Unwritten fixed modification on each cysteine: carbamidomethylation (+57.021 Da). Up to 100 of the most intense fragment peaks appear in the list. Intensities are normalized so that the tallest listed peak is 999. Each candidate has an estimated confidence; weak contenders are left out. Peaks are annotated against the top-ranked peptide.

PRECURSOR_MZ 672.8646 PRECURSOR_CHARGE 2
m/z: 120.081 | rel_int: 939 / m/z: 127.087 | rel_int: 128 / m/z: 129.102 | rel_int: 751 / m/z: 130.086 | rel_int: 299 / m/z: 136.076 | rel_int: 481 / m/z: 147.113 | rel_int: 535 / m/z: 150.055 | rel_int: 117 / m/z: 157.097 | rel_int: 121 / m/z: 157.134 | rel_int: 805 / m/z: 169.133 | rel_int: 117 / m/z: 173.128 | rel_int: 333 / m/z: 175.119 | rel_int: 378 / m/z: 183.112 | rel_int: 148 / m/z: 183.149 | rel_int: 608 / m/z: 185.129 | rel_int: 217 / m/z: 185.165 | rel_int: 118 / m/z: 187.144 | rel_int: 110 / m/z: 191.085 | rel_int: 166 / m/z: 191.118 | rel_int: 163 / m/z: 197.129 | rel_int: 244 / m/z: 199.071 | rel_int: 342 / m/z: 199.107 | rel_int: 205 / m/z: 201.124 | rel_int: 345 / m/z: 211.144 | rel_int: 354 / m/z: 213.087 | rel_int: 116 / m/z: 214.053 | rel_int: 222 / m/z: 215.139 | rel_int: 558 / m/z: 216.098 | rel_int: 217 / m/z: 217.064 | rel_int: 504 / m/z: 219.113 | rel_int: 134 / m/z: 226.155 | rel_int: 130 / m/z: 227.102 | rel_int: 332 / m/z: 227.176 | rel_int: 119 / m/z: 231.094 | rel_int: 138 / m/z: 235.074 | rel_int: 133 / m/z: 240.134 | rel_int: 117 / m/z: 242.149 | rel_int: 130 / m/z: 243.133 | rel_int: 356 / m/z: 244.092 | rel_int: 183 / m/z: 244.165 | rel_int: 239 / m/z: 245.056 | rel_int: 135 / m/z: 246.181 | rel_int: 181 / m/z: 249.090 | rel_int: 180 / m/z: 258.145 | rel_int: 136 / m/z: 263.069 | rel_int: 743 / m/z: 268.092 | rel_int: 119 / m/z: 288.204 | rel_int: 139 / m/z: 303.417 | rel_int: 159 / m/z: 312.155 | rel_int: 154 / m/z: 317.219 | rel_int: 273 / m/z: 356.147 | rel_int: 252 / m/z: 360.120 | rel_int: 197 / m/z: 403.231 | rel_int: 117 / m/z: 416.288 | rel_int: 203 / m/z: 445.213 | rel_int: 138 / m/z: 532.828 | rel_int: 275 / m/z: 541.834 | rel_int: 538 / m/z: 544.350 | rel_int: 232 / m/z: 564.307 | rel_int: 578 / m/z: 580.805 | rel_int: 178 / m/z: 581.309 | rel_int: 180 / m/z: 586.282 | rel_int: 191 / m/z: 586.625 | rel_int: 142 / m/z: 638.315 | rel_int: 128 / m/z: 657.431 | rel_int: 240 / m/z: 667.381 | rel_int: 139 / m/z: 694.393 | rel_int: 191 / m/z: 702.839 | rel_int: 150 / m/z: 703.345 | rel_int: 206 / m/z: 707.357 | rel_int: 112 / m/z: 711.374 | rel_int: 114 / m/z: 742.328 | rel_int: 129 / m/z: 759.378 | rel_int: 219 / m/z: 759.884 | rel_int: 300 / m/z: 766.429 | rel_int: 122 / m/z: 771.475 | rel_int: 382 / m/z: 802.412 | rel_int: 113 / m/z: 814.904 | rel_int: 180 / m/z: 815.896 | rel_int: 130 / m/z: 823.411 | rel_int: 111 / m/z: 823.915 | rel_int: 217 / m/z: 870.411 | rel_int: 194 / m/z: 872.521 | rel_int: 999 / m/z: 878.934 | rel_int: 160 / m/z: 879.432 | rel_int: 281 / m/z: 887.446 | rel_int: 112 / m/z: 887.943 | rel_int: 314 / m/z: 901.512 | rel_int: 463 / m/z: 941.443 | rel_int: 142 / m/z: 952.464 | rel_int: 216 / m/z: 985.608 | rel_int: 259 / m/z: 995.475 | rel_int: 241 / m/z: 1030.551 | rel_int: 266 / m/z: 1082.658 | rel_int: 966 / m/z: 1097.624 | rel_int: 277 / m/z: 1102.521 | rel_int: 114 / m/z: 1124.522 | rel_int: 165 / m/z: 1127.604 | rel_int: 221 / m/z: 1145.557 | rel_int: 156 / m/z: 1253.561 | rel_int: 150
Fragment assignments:
147.11 → y1 +K
246.18 → y2 +V
317.22 → y3 +A
416.29 → y4 +V
544.35 → y5 +Q
657.43 → y6 +L
771.48 → y7 +N
872.52 → y8 +T
985.61 → y9 +L
1082.66 → y10 +P
541.83 → y10^2
263.07 → b2 +M[+15.9949]D
360.12 → b3 +P
129.10 → y1-H2O
130.09 → y1-NH3
532.83 → y10-H2O^2
199.07 → b2-CH4SO
235.07 → a2
667.38 → internal PLTNLQ
Assignment: M[+15.9949]DPLTNLQVAVK (confidence 99%)
Modifications: oxidation on M1
Formula: C58H101N15O19S
Theoretical neutral mass: 1343.7119 Da
Mass error: +2.1 ppm
Explained intensity: 30%
Bond coverage: 10 of 11
From protein: AP complex subunit beta (AP1B1, A0A2B4SRE9)
Location: 804-815
Organism: Stylophora pistillata
Measured neutral mass: 1343.715 Da
Residues whose order the peaks leave open: M1-D2

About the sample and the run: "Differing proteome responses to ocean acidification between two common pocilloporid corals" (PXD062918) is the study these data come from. The sample originates from Stylophora pistillata. The sample: material: whole body tissue; treatment: seawater pCO2 ~480 ppm (control); time: 62 days; medium: seawater at 28 C; method: Q Exactive HF, label-free. The sample was digested using trypsin. The fragmentation method was HCD.